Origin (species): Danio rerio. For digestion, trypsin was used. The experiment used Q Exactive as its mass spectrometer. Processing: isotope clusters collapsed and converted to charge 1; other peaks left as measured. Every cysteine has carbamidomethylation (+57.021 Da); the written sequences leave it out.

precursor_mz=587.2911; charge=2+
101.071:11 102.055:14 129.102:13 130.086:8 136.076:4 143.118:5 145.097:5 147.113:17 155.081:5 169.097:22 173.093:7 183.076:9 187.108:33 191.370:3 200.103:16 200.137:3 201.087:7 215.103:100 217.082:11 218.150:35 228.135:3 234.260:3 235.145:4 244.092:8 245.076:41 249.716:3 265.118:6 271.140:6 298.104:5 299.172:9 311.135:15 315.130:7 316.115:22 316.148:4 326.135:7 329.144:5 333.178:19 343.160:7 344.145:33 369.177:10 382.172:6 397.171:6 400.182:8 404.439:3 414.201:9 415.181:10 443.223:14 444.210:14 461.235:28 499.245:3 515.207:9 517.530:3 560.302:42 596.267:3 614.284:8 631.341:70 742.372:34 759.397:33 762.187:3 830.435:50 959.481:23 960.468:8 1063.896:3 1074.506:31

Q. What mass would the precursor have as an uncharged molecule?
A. From (m/z − 1.00728) × 2 we get 1172.568 Da.

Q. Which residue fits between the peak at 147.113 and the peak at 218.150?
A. It works out to 71.037, which fits alanine (A) (residue mass 71.037).

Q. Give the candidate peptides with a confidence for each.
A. VDEAQAVQDAK (99%)

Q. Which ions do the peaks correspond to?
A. {"y1": 147.11, "y2": 218.15, "y3": 333.18, "y4": 461.24, "y5": 560.30, "y6": 631.34, "y7": 759.40, "y8": 830.44, "y9": 959.48, "y10": 1074.51, "b2": 215.10, "b3": 344.15, "b4": 415.18, "b6": 614.28, "y1-H2O": 129.10, "y1-NH3": 130.09, "y2-H2O": 200.14, "y4-H2O": 443.22, "y4-NH3": 444.21, "y7-NH3": 742.37, "b3-H2O": 326.14, "b4-H2O": 397.17, "b6-H2O": 596.27, "a2": 187.11, "a3": 316.15, "int. EA-CO": 173.09, "int. EA-H2O": 183.08, "int. AQ": 200.10, "int. EA": 201.09, "int. DE-CO": 217.08, "int. VQ": 228.14, "int. QD": 244.09, "int. DE": 245.08, "int. AQA": 271.14, "int. DEA-H2O": 298.10, "int. QAV": 299.17, "int. EAQ-H2O": 311.14, "int. QDA": 315.13, "int. DEA": 316.12, "int. EAQ": 329.14, "int. VQD": 343.16, "int. EAQA": 400.18, "int. AVQD": 414.20, "immonium Q": 101.07, "immonium E": 102.06}

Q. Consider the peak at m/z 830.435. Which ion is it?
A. The peak at m/z 830.435 is the ion y8, which here means the last 8 residues (AQAVQDAK), charge 1+.

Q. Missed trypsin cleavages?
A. None.